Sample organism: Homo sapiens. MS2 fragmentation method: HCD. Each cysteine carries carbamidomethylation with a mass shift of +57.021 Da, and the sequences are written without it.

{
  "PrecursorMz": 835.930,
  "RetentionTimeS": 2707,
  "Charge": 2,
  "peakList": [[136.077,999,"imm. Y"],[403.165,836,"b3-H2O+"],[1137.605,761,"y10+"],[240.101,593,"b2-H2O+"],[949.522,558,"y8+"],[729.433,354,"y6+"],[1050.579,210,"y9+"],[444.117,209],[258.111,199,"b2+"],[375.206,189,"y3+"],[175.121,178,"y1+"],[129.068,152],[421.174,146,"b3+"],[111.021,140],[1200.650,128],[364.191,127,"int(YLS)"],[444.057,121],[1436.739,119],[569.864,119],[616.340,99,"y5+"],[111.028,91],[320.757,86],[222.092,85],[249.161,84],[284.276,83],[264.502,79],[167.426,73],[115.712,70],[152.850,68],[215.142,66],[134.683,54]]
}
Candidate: EQYLSTGYLQIAER, 0.99
Formula: C74H115N19O25; Backbone bonds with an ion: 9 of 13; Protein: Dysbindin (DTNBP1, Q96EV8); Order taken from the database: E1-Q2, G7-Y8, Q10-I11, A12-E13